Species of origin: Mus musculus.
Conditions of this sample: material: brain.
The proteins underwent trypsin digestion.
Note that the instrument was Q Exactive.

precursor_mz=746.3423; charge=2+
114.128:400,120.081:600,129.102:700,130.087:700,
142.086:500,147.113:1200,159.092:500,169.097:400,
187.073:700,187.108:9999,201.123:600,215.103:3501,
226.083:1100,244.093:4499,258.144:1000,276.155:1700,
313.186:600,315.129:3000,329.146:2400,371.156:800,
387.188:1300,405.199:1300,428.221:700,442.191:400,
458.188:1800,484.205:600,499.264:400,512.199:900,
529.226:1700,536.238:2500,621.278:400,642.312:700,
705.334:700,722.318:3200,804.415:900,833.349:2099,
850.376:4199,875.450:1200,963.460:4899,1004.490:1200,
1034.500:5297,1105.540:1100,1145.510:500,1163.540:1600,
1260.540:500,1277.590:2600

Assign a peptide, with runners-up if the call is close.
1. DVNEAIQWMEEK (99%)

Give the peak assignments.
147.11 -> y1, 276.16 -> y2, 405.20 -> y3, 536.24 -> y4, 722.32 -> y5, 850.38 -> y6, 963.46 -> y7, 1034.50 -> y8, 1163.54 -> y9, 1277.59 -> y10, 215.10 -> b2, 329.15 -> b3, 458.19 -> b4, 529.23 -> b5, 642.31 -> b6, 129.10 -> y1-18, 130.09 -> y1-17, 258.14 -> y2-18, 387.19 -> y3-18, 833.35 -> y6-17, 512.20 -> b5-17, 187.11 -> a2, 226.08 -> internal NE-18, 244.09 -> internal NE, 313.19 -> internal AIQ, 315.13 -> internal NEA, 499.26 -> internal AIQW, 159.09 -> immonium W

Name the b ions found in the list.
b2, b3, b4, b5 and b6.

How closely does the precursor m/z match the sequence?
Calc. m/z 746.3428, error -0.7 ppm.